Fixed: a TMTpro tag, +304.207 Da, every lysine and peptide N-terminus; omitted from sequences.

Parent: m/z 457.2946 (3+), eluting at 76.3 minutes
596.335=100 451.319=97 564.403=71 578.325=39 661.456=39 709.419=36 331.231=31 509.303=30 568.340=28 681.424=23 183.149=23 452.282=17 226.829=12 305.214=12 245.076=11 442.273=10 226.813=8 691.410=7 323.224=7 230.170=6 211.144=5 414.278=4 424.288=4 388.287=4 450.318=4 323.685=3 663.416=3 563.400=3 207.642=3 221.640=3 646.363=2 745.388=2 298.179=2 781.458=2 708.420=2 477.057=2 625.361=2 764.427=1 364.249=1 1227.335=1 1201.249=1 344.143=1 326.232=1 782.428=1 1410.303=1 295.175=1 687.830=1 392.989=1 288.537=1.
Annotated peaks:
451.32 y1
564.40 y2
661.46 y3
331.23 y3++
452.28 b1
509.30 b2
596.34 b3
709.42 b4
578.33 b3-H2O
691.41 b4-H2O
424.29 a1
568.34 a3
681.42 a4
183.15 internal LP-CO
211.14 internal LP
305.21 tag ion
Top hit: FGSLPLK
Confidence: high
Elemental formula: C53[13C]14H110N10[15N]4O15
Monoisotopic mass: 1368.8626 Da
Mass error: -0.5 ppm
Bonds covered: 6 of 6
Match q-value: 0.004
Precursor neutral mass: 1368.862 Da

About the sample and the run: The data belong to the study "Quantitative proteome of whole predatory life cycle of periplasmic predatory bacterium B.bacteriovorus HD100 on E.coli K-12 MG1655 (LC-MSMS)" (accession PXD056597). The material is from Bdellovibrio bacteriovorus HD100. Experimental condition: strain: HD100 and K-12 MG1655; material: cell pellet; genotype: wild type; medium: Ca/HEPES buffer. Protein digestion was performed with trypsin. Which instrument? Orbitrap Fusion Lumos.